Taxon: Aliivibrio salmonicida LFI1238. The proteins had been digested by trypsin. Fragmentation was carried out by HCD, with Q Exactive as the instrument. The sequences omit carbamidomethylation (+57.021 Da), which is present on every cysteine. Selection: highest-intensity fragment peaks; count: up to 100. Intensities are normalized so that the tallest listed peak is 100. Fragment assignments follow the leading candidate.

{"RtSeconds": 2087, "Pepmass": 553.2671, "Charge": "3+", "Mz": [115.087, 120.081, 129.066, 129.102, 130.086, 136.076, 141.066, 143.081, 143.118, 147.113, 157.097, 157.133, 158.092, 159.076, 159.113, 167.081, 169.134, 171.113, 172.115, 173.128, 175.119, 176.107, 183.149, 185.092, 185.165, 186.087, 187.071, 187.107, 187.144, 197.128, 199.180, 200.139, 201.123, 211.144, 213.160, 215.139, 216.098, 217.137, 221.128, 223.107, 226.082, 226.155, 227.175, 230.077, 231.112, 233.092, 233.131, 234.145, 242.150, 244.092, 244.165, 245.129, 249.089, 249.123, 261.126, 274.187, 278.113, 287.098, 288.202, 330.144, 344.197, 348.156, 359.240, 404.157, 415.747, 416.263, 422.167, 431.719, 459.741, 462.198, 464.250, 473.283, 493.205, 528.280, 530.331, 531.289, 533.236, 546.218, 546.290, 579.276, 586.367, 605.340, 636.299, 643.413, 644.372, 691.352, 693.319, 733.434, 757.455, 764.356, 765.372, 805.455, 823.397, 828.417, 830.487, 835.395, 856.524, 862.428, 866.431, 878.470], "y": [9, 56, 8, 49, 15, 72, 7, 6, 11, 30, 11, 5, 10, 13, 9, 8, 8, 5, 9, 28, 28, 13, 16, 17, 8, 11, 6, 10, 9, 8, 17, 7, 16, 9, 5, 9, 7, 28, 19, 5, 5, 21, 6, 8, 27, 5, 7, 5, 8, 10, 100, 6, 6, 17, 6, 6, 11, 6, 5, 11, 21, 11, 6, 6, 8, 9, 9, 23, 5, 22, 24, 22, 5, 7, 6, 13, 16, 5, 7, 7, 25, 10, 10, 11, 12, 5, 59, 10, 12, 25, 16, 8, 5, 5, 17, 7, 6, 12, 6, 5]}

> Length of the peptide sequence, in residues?
16 residues.

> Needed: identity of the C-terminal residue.
The residue is lysine (K).

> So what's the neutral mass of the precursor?
Neutral mass: 1656.779 Da; formula: (m/z − 1.00728) × 3.

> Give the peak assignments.
147.113  y1
244.165  y2
464.250  y4
579.276  y5
636.299  y6
693.319  y7
764.356  y8
835.395  y9
249.123  b2
546.290  b5
823.397  b7
129.102  y1-H2O
130.086  y1-NH3
226.155  y2-H2O
231.112  b2-H2O
344.197  b3-H2O
528.280  b5-H2O
221.128  a2
186.087  int(AGG)
230.077  int(GGD)
287.098  int(GGDG)
330.144  int(PSY-H2O)
348.156  int(PSY)
462.198  int(PSYN)
533.236  int(PSYNA)
120.081  imm F
136.076  imm Y

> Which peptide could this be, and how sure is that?
FTIPSYNAAGGDGYPK 99%